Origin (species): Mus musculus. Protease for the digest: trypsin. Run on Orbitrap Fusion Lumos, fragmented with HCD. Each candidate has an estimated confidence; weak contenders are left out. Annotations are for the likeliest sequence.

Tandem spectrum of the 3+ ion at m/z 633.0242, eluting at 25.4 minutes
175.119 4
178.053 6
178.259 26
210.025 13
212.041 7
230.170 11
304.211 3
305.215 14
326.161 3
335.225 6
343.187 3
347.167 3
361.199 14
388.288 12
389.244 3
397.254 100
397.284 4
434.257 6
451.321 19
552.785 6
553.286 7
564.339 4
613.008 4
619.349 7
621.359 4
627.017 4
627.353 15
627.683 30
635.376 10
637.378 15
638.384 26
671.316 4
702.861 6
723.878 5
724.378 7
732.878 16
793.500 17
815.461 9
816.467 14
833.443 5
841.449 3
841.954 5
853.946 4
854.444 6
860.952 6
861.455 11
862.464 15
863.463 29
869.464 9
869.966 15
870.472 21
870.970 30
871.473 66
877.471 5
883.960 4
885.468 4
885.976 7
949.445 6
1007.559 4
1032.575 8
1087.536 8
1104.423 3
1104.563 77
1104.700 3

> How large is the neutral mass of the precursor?
With 1.00728 as the proton mass, (m/z − 1.00728) × 3 = 1896.051 Da.

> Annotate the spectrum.
451.321 = y1 +K(+304.21), 304.211 = y2++ +R, 793.500 = y3 +W, 397.254 = y3++, 434.257 = b1 +(+304.21)-E, 833.443 = b4 +NRE, 1104.563 = b7 +VGD, 552.785 = b7++, 723.878 = b9++ +WR, 1087.536 = b7-NH3, 627.017 = p-H2O+++, 627.353 = p-NH3+++, 305.215 = whole tag, 553.286 = b7++ isotope, 627.683 = p-NH3+++ isotope, 724.378 = b9++ isotope

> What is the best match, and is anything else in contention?
(+304.21)-ENREVGDWRK(+304.21) 0.95

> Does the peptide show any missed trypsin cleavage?
Yes: after R3 and R9 (2 in all).

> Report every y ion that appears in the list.
y1, y2 and y3.

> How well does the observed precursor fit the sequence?
Calc. m/z 633.0227, error +2.4 ppm.

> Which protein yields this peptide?
Troponin I, cardiac muscle (Tnni3, P48787), residues 185 to 194 (other genes whose proteins hold it: 1).